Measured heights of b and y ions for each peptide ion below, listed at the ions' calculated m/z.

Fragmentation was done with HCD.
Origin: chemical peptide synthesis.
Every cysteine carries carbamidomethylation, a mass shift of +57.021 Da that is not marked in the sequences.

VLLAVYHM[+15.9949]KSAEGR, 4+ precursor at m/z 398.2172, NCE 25
[632.81, 100] [y11²⁺]
[597.29, 64] [y10²⁺]
[459.90, 44] [y12³⁺]
[547.76, 39] [y9²⁺]
[466.22, 24] [y8²⁺]
[398.53, 19] [y10³⁺]
[213.16, 19] [b2]
[689.35, 17] [y12²⁺]
[422.21, 14] [y11³⁺]
[519.25, 11] [y5]
[398.74, 10] [b7²⁺]
[647.35, 10] [y6]
[175.12, 9] [y1]
[232.14, 6] [y2]
[497.60, 6] [y13³⁺]
[397.69, 6] [y7²⁺]
[794.38, 5] [y7]
[361.18, 4] [y3]
[432.22, 3] [y4]
[181.10, 2] [y3²⁺]
[931.44, 2] [y8]

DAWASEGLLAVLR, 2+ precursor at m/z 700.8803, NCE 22
[957.57, 100] [y9]
[373.15, 86] [b3]
[607.85, 78] [y11²⁺]
[741.50, 75] [y7]
[1028.61, 74] [y10]
[444.19, 69] [b4]
[458.31, 52] [y4]
[571.39, 40] [y5]
[870.54, 35] [y8]
[288.20, 33] [y2]
[387.27, 32] [y3]
[830.37, 19] [b8]
[531.22, 19] [b5]
[943.45, 16] [b9]
[660.26, 14] [b6]
[684.48, 14] [y6]
[1014.49, 14] [b10]
[175.12, 12] [y1]
[717.28, 10] [b7]
[1113.56, 8] [b11]
[187.07, 5] [b2]
[1214.69, 3] [y11]
[1226.64, 2] [b12]
[514.81, 1] [y10²⁺]
[643.37, 1] [y12²⁺]
[479.29, 1] [y9²⁺]

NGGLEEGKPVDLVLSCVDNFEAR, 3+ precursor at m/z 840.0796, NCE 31
[1097.47, 100] [y9]
[751.34, 61] [y6]
[1210.55, 57] [y10]
[850.41, 46] [y7]
[1010.44, 44] [y8]
[548.77, 34] [b11²⁺]
[605.31, 34] [b12²⁺]
[229.09, 29] [b3]
[1209.61, 25] [b12]
[636.31, 25] [y5]
[1308.68, 21] [b13]
[1096.53, 20] [b11]
[342.18, 18] [b4]
[172.07, 17] [b2]
[175.12, 15] [y1]
[246.16, 14] [y2]
[654.84, 14] [b13²⁺]
[375.20, 11] [y3]
[785.38, 11] [b8]
[522.27, 10] [y4]
[505.72, 10] [y8²⁺]
[600.26, 8] [b6]
[981.50, 7] [b10]
[1024.51, 7] [y18²⁺]
[1089.03, 5] [y19²⁺]
[711.39, 5] [b14²⁺]
[1421.76, 5] [b14]
[959.99, 5] [y17²⁺]
[754.90, 4] [b15²⁺]
[1072.52, 4] [b20²⁺]
[1145.57, 4] [y20²⁺]
[884.45, 3] [b17²⁺]
[1733.85, 3] [y15]
[657.28, 3] [b7]

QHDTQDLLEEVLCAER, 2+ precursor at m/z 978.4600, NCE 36
[1118.55, 100] [y9]
[1231.64, 93] [y10]
[1005.47, 93] [y8]
[175.12, 78] [y1]
[747.38, 62] [y6]
[876.42, 61] [y7]
[1346.66, 53] [y11]
[648.31, 46] [y5]
[535.23, 34] [y4]
[266.12, 30] [b2]
[1575.77, 23] [y13]
[1690.80, 14] [y14]
[1474.72, 12] [y12]
[381.15, 8] [b3]
[482.20, 7] [b4]

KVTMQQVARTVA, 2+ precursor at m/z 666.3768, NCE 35
[1104.58, 100] [y10]
[872.49, 43] [y8]
[744.44, 35] [y7]
[1003.54, 33] [y9]
[1203.65, 28] [y11]
[517.31, 27] [y5]
[616.38, 25] [y6]
[228.17, 21] [b2]
[572.32, 16] [b10²⁺]
[446.27, 12] [y4]
[621.85, 11] [b11²⁺]
[521.79, 11] [b9²⁺]
[329.22, 11] [b3]
[815.44, 7] [b7]
[460.26, 5] [b4]
[886.48, 3] [b8]
[716.38, 3] [b6]
[189.12, 2] [y2]
[436.75, 1] [y8²⁺]
[1042.58, 1] [b9]
[290.17, 1] [y3]
[1143.63, 1] [b10]

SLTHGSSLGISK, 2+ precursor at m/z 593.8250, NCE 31
[443.24, 100] [y9²⁺]
[493.77, 85] [y10²⁺]
[748.42, 66] [y8]
[234.14, 53] [y2]
[201.12, 32] [b2]
[840.42, 32] [b9]
[885.48, 29] [y9]
[147.11, 26] [y1]
[986.53, 23] [y10]
[953.51, 23] [b10]
[439.23, 15] [b4]
[1040.54, 11] [b11]
[550.31, 11] [y11²⁺]
[783.40, 9] [b8]
[477.26, 9] [b10²⁺]
[404.25, 9] [y4]
[670.32, 7] [b7]
[691.40, 7] [y7]
[520.77, 6] [b11²⁺]
[302.17, 6] [b3]
[583.28, 6] [b6]
[496.25, 5] [b5]
[604.37, 5] [y6]

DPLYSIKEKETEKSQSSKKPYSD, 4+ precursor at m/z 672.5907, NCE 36
[213.09, 100] [b2]
[481.19, 78] [y4]
[788.06, 65] [y20³⁺]
[825.76, 61] [y21³⁺]
[326.17, 46] [b3]
[733.71, 37] [y19³⁺]
[935.96, 32] [y16²⁺]
[609.29, 30] [y5]
[704.70, 29] [y18³⁺]
[667.00, 28] [y17³⁺]
[1000.00, 26] [y17²⁺]
[911.45, 23] [y8]
[134.04, 22] [y1]
[627.82, 20] [y11²⁺]
[221.08, 14] [y2]

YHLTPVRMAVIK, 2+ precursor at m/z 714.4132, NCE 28
[301.13, 100] [b2]
[1127.70, 71] [y10]
[1014.61, 47] [y9]
[584.82, 45] [b10²⁺]
[913.57, 45] [y8]
[414.21, 39] [b3]
[632.88, 36] [y11²⁺]
[1168.63, 34] [b10]
[147.11, 33] [y1]
[641.36, 28] [b11²⁺]
[260.20, 27] [y2]
[1281.71, 20] [b11]
[515.26, 17] [b4]
[535.28, 8] [b9²⁺]
[1069.56, 8] [b9]

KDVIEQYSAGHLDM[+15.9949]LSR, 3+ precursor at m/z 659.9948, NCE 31
[818.39, 100] [y14²⁺]
[761.85, 73] [y13²⁺]
[633.30, 70] [y11²⁺]
[750.38, 67] [y6]
[925.44, 66] [y16²⁺]
[244.13, 58] [b2]
[637.30, 55] [y5]
[343.20, 54] [b3]
[175.12, 42] [y1]
[1102.53, 40] [y10]
[472.73, 37] [y8²⁺]
[522.27, 35] [y4]
[944.46, 35] [y8]
[867.93, 35] [y15²⁺]
[697.33, 34] [y12²⁺]
[456.28, 32] [b4]
[1091.54, 31] [b10]
[444.22, 30] [y7²⁺]
[614.80, 28] [b11²⁺]
[887.44, 27] [y7]
[546.27, 23] [b10²⁺]
[713.38, 23] [b6]
[262.15, 19] [y2]
[876.45, 18] [b7]
[1015.50, 17] [y9]
[551.77, 15] [y10²⁺]
[585.32, 14] [b5]
[1265.59, 13] [y11]
[508.25, 12] [y9²⁺]
[802.37, 12] [b14²⁺]
[728.86, 12] [b13²⁺]

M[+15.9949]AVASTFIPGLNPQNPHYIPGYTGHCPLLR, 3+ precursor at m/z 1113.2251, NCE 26
[1251.13, 100] [y22²⁺]
[318.15, 23] [b3]
[1270.64, 21] [y11]
[1510.76, 14] [y27²⁺]
[1307.67, 14] [y23²⁺]
[1060.53, 14] [y18²⁺]
[1475.25, 11] [y26²⁺]
[219.08, 11] [b2]
[1381.21, 9] [y24²⁺]
[389.19, 8] [b4]
[1431.73, 7] [y25²⁺]
[1383.72, 6] [y12]
[837.42, 6] [b8]
[1117.55, 6] [y19²⁺]
[724.33, 5] [b7]
[1780.90, 4] [y15]
[1202.60, 4] [y21²⁺]
[635.82, 3] [y11²⁺]
[890.95, 3] [y15²⁺]
[476.22, 3] [b5]
[1546.78, 2] [y13]
[1243.61, 2] [b23²⁺]
[1560.30, 2] [y28²⁺]
[175.12, 2] [y1]
[498.34, 2] [y4]
[953.50, 2] [y8]
[658.37, 1] [y5]
[577.27, 1] [b6]
[842.42, 1] [y14²⁺]

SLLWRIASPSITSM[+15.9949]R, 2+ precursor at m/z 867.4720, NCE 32
[175.12, 100] [y1]
[927.54, 46] [b8]
[1224.71, 35] [b11]
[201.12, 31] [b2]
[1325.76, 25] [b12]
[1111.63, 24] [b10]
[656.39, 23] [b5]
[500.29, 22] [b4]
[314.21, 20] [b3]
[1078.56, 18] [y10]
[710.87, 16] [y12²⁺]
[807.40, 16] [y7]
[663.38, 15] [b12²⁺]
[894.43, 15] [y8]